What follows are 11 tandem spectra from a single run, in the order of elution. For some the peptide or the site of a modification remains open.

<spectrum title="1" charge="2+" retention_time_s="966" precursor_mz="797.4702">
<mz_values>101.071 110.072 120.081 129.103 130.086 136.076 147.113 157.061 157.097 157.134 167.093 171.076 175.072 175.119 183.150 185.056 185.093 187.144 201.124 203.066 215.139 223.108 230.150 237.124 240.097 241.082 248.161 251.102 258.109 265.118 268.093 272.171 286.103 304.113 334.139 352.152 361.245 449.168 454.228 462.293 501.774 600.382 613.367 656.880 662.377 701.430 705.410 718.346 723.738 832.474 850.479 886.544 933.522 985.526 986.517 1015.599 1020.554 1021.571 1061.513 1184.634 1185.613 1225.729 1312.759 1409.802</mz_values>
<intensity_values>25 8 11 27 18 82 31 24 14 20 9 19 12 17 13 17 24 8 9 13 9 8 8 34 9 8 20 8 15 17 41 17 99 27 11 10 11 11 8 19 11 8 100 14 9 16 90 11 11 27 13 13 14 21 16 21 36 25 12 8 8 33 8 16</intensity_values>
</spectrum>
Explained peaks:
613.37,y10^2+
705.41,y12^2+
1225.73,y10
1015.60,y8
157.13,a2
175.12,y1
272.17,y2
1409.80,y12
701.43,y6
656.88,y11^2+
886.54,y7
1312.76,y11
600.38,y5
First choice: ALPSPIEK(+57.02)TISKPR, medium

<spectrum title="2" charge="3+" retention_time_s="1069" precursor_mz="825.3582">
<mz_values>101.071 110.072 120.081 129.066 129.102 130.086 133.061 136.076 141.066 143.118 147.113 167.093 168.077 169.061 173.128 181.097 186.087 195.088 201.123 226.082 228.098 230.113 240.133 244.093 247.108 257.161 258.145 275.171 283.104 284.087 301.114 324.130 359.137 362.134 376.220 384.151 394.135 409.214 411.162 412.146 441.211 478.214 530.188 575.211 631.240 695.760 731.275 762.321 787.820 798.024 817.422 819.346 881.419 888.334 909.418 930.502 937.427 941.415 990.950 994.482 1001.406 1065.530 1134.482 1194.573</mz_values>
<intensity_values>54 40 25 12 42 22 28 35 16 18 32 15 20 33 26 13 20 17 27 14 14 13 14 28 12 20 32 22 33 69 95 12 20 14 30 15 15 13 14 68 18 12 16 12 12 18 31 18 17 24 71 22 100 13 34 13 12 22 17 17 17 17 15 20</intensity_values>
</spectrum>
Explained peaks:
136.08,Y immonium
762.32,y5
1134.48,y9
First choice: TAYMELSSLTNEDSAVYYC(+57.02)TR, low

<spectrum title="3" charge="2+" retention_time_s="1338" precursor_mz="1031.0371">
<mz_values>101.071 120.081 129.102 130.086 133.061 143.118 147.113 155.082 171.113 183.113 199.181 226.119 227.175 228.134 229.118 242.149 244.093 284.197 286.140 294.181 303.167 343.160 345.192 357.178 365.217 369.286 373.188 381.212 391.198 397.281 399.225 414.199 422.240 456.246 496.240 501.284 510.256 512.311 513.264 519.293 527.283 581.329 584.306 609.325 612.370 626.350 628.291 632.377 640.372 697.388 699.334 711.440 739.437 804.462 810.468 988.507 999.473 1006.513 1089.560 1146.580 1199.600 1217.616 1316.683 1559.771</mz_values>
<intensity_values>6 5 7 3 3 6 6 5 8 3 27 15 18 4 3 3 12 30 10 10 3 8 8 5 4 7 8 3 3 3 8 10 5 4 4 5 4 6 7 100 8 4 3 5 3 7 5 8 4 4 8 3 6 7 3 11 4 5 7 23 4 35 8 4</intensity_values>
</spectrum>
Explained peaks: no assignments
First choice: none found

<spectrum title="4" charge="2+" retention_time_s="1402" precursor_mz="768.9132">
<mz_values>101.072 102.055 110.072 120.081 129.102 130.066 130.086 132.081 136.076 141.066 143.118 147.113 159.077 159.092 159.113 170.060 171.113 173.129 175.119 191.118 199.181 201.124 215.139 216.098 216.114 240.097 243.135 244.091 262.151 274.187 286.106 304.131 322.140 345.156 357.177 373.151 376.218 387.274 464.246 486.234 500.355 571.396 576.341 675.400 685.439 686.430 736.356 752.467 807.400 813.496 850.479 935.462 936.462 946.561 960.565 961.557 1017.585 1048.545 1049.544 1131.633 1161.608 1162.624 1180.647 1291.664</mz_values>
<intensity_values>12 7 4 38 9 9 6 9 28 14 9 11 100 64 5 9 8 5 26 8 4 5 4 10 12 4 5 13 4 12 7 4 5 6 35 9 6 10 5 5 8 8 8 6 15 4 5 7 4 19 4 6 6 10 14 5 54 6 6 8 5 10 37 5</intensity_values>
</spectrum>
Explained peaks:
1017.59,y9
120.08,F immonium
1180.65,y10
357.18,b3
136.08,Y immonium
175.12,y1
813.50,y7
685.44,y6
960.57,y8
274.19,y2
101.07,Q immonium
387.27,y3
143.12,a1
171.11,b1
571.40,y5
500.36,y4
102.06,E immonium
First choice: (+57.02)-LGEYGFQNALIVR, very low; alternatively (+57.02)-LGEYGFQNAILVR, very low; alternatively LGE(+57.02)YGFQNALIVR, very low

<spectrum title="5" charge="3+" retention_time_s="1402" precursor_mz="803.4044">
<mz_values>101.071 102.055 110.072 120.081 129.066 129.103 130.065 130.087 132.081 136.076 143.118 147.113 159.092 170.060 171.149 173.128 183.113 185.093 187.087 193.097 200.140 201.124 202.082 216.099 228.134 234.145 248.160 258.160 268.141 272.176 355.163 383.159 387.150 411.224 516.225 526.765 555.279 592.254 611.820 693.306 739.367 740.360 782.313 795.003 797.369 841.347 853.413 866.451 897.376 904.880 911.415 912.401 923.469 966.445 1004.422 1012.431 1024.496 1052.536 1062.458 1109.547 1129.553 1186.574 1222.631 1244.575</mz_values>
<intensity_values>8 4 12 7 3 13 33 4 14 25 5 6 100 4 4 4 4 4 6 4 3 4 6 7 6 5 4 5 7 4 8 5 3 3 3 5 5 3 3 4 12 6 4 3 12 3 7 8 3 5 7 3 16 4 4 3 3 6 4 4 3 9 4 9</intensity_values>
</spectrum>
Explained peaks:
159.09,W immonium
136.08,Y immonium
923.47,b8
129.10,y1-H2O
739.37,y7
1186.57,y11
101.07,a1
268.14,b2-NH3
853.41,y8
147.11,y1
228.13,int(IN)
555.28,y5
130.09,y1-NH3
185.09,int(PS)
248.16,y2
1109.55,b9
1222.63,b10
200.14,int(IN-CO)
411.22,y3
1129.55,y10
611.82,b10^2+
First choice: QRPGQGLE(+57.02)WIGYINPSSGYTK, low; alternatively (+57.02)-QRPGQGLEWIGYINPSSGYTK, very low

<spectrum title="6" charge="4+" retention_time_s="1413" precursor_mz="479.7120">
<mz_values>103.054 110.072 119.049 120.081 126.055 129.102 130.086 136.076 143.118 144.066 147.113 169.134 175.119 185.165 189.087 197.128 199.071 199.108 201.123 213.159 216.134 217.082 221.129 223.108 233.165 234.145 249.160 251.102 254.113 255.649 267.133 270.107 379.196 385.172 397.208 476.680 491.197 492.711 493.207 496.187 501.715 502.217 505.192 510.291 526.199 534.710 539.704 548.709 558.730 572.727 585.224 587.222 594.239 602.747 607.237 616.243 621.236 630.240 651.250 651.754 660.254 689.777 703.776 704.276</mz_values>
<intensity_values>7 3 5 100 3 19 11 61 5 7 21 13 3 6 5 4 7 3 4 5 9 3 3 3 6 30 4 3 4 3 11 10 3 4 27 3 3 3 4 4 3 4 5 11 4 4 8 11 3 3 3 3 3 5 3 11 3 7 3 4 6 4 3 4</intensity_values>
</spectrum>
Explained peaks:
120.08,F immonium
136.08,Y immonium
234.15,y2
397.21,y3
147.11,y1
129.10,y1-H2O
169.13,int(PV-CO)
130.09,y1-NH3
510.29,y4
270.11,b3-H2O
216.13,y2-H2O
199.07,b2-H2O
660.25,y11^2+
185.17,int(VL-CO)
213.16,int(VL)
602.75,y10^2+
189.09,a2
197.13,int(PV)
385.17,b4
651.75,y11-H2O^2+ 13C
199.11,y3^2+
223.11,int(SY-CO)
379.20,y3-H2O
651.25,y11-H2O^2+
217.08,b2
255.65,y4^2+
251.10,int(SY)
First choice: DTAPVLDSDGSYFIYSK, carrying a calcium ion in place of two protons (+37.947 Da) at an undetermined site, fairly high

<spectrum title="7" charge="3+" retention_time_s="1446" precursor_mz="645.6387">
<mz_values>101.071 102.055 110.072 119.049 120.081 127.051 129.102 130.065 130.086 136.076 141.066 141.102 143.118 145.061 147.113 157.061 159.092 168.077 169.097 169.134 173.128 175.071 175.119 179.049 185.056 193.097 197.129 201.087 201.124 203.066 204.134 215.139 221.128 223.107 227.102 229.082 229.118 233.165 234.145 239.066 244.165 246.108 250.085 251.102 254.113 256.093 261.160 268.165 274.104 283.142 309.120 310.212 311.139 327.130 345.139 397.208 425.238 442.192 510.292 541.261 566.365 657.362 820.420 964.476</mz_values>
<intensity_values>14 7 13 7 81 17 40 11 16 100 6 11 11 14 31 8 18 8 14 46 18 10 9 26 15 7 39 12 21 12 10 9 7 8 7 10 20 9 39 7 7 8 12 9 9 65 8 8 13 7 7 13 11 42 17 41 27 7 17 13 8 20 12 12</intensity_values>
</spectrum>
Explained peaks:
136.08,Y immonium
120.08,F immonium
256.09,b2-H2O
169.13,int(PV-CO)
327.13,b3-H2O
397.21,y3
129.10,y1-H2O
197.13,int(PV)
234.15,y2
147.11,y1
425.24,int(PVLD)
201.12,int(LD-CO)
657.36,y5
229.12,int(LD)
345.14,b3
510.29,y4
130.09,y1-NH3
185.06,int(DS-H2O)
169.10,int(AP)
145.06,a1
541.26,b5
274.10,b2
310.21,int(PVL)
820.42,y6
203.07,int(DS)
964.48,y8
141.10,int(AP-CO)
311.14,int(YF)
175.07,int(DS-CO)
233.17,int(FI-CO)
251.10,int(SY)
261.16,int(FI)
223.11,int(SY-CO)
246.11,a2
268.17,int(APV)
442.19,b4
283.14,int(YF-CO)
First choice: (+57.02)-DTAPVLDSDGSYFIYSK, medium

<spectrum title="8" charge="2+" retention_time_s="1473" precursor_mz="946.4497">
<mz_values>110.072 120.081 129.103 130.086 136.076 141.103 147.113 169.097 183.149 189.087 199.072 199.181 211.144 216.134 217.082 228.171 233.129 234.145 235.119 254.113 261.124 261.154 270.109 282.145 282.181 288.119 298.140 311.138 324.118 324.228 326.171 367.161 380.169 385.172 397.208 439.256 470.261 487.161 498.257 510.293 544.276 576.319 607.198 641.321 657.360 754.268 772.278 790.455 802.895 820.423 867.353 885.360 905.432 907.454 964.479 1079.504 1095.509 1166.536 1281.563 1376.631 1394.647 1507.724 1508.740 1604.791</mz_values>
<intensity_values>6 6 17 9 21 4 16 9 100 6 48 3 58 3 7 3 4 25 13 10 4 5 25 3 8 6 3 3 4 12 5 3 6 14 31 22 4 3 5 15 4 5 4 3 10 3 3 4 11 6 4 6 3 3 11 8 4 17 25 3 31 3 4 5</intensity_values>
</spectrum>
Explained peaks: no assignments
First choice: none found

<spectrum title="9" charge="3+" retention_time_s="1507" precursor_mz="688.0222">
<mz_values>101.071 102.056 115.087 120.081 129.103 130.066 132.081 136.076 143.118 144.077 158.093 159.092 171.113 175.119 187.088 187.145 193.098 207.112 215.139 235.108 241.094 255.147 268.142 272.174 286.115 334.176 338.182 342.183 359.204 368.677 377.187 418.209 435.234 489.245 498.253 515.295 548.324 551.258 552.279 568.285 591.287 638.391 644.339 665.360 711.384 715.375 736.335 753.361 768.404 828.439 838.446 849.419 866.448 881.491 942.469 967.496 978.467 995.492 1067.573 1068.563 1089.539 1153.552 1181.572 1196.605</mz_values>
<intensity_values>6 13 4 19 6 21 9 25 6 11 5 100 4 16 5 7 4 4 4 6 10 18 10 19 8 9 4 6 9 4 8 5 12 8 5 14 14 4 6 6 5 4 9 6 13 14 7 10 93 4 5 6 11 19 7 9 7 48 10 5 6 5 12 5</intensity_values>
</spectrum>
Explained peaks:
159.09,W immonium
768.40,y6
995.49,b8
136.08,Y immonium
881.49,y7
272.17,y2
255.15,y2-NH3
175.12,y1
548.32,y4
711.38,y5
102.06,E immonium
1181.57,b9
435.23,y3
866.45,b7
753.36,b6
1067.57,y8
268.14,b2-NH3
967.50,y15^2+
334.18,int(IGY)
489.25,b8-H2O^2+
377.19,b6^2+
736.34,b6-NH3
978.47,b8-NH3
568.29,b4
849.42,b7-NH3
101.07,a1
143.12,int(GL-CO)
498.25,b8^2+
418.21,y3-NH3
591.29,b9^2+
1196.61,y9
158.09,y1-NH3
171.11,int(GL)
368.68,b6-NH3^2+
551.26,b4-NH3
First choice: QRPE(+57.02)QGLEWIGYIYPR, low; alternatively (+57.02)-QRPEQGLEWIGYIYPR, very low

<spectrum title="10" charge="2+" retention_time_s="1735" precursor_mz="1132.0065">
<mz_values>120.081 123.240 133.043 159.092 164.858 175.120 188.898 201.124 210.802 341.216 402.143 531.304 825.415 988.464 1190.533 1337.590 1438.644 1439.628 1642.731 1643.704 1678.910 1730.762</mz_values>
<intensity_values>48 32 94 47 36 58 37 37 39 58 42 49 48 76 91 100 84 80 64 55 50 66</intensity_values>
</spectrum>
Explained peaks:
1337.59,y10
133.04,C(cam) immonium
1190.53,y9
1438.64,y11
988.46,y7
1642.73,y13
175.12,y1
531.30,y4
825.42,y6
120.08,F immonium
159.09,W immonium
201.12,b2
First choice: LSC(+57.02)TASGFTFSDYYMAWVR picked at isotope +1, high
PTMs: carbamidomethylation on C3
Molecular formula: C103H144N24O30S2
Residues the ladder does not order: L1-S2, C3-S6, G7-F8, S11-D12, Y14-M15, A16-V18

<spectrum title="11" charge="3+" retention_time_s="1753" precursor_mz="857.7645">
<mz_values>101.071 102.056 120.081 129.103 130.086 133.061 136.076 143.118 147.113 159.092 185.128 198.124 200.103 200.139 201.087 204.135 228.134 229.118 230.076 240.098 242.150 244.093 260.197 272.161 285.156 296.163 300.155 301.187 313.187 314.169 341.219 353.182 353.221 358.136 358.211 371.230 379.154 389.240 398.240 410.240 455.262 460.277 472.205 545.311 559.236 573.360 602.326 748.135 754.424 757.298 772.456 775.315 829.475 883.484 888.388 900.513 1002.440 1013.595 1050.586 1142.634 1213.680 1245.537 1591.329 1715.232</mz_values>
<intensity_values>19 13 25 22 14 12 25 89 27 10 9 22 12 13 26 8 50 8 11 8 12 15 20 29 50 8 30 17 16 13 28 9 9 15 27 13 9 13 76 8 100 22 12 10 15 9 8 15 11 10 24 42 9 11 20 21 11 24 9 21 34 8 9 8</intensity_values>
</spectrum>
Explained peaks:
143.12,a1
775.32,b7
1213.68,y11
300.16,b2
272.16,a2
147.11,y1
772.46,y7
1013.60,y9
129.10,y1-H2O
460.28,y4
900.51,y8
1142.63,y10
260.20,y2
888.39,b8
101.07,Q immonium
313.19,int(QIA)
559.24,b5
358.14,int(NDQ)
130.09,y1-NH3
314.17,int(IAE)
102.06,E immonium
389.24,y3
371.23,y3-H2O
472.21,b4
1002.44,b9
883.48,y8-NH3
757.30,b7-H2O
573.36,y5
296.16,int(IAE-H2O)
First choice: (+57.02)-LEGDSTDLNDQIAELQAQIAELK, low; alternatively LE(+57.02)GDSTDLNDQIAELQAQIAELK, very low

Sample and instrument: The protein sample was treated with trypsin for digestion. Instrument = Q Exactive HF; fragmentation = HCD.